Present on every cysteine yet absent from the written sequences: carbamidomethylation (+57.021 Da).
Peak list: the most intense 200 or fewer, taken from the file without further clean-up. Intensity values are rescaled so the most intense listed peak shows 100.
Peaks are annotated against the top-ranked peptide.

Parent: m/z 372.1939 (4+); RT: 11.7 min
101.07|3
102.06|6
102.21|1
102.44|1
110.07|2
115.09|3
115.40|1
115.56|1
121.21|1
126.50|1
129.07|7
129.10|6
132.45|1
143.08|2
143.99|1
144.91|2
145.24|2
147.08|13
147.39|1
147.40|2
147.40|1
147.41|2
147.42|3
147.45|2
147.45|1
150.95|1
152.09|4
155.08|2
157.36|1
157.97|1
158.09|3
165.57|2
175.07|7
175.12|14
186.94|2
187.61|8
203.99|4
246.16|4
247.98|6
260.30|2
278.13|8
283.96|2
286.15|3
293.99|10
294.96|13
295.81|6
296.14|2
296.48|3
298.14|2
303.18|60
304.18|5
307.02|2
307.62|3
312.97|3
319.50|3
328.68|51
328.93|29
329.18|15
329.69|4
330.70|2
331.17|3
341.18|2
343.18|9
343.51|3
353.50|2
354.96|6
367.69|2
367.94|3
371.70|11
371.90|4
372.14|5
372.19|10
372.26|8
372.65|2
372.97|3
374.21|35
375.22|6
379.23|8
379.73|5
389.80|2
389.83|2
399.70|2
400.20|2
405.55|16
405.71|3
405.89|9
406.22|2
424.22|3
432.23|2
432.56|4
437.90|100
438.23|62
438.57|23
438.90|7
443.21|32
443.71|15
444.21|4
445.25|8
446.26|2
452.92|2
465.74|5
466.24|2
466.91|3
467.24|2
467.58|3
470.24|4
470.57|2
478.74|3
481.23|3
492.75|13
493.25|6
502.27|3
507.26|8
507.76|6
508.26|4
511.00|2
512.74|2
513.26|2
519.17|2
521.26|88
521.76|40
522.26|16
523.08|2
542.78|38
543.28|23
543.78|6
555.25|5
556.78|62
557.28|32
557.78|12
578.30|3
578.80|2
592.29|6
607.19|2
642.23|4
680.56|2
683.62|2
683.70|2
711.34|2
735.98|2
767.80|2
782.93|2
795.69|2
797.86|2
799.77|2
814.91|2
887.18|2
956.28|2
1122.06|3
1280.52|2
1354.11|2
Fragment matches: y13^3 437.90, b10^2 521.26, b11^2 556.78, y13^3+i 438.23, y3 303.18, y13^4 328.68, b10^2+i 521.76, y4 374.21, b11^2+i 557.28, b8^2 443.21, y13^4+i 328.93, y13^3+2i 438.57, b10^2+2i 522.26, b8^2+i 443.71, y13^4+2i 329.18, y1 175.12, a2 147.08, b9^2 492.75, b11^2+2i 557.78, y5 445.25, y4^2 187.61, y13^3+3i 438.90, int. GA 129.07, b2 175.07, imm. E 102.06, b12^2 592.29, y4+i 375.22, b8^3 295.81, b9^2+i 493.25, y3+i 304.18, int. PGRED 555.25, y2 246.16, b8^2+2i 444.21, y3^2 152.09, b3 331.17, y12^2 578.30, int. GA-CO 101.07, precursor-H2O^4+i 367.94, y14^3+2i 467.58, y6 502.27, int. AA-CO 115.09, y3-NH3 286.15, y1-NH3 158.09, y14^3 466.91, y14^3+i 467.24, y12^2+i 578.80, b8^3+i 296.14, precursor-H2O^4 367.69, b10-NH3^2 512.74, int. PG 155.08, int. AA 143.08, y5+i 446.26
Peptide: SSRPGREDVGAAGAR, 0.99
Calculated mass: 1484.7444 Da | Share of listed intensity explained: 69% | Neutral mass: 1484.746 Da

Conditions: Sample conditions: run type: standard. MS2 fragmentation method: HCD. Sample: chemically synthesised peptides.